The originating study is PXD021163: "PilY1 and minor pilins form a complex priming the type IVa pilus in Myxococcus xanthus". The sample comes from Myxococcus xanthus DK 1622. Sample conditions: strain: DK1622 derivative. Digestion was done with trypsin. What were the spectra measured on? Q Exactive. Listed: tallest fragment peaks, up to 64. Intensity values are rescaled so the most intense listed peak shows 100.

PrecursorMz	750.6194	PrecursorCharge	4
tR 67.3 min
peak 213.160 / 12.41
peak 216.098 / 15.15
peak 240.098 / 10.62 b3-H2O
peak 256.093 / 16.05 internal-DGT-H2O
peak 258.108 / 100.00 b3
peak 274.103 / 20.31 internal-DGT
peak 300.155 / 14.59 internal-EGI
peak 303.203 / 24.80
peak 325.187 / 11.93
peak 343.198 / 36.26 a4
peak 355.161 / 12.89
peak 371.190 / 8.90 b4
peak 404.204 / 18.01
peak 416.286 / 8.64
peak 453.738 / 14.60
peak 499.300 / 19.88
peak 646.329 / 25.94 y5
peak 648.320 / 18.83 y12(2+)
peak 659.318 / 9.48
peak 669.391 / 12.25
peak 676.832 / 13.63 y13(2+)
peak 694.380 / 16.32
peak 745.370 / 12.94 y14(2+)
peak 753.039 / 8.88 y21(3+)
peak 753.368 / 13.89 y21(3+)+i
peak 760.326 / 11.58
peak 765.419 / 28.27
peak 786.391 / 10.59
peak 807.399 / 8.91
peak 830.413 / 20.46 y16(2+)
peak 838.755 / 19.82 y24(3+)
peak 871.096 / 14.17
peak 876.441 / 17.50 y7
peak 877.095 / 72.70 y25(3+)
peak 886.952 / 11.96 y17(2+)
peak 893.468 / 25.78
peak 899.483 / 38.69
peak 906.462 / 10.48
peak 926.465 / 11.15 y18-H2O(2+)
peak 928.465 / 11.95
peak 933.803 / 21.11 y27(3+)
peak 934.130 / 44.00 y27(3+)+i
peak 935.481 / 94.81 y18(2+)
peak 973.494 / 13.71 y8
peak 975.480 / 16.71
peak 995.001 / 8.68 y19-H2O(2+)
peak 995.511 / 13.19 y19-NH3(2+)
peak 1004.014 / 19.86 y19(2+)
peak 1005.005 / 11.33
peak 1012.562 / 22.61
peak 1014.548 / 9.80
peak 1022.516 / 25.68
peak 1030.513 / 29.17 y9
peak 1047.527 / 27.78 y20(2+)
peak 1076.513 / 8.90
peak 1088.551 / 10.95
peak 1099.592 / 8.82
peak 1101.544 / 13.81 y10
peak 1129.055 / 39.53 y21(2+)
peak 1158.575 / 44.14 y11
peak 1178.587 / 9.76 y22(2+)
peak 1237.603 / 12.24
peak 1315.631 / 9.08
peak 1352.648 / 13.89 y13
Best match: AEGIDGTVYSHPIGLHGHGAGPMVGLWDR
How sure: confident
Alternatives: none in contention
Explained intensity: 64%
Bond coverage: 20 of 28
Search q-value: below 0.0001
Source protein: Lipoprotein (MXAN_7220, Q1CW90)
Protein positions: 374-402
Order taken from the database: A1-E2, G6-T7, G14-L15, M23-V24, G25-R29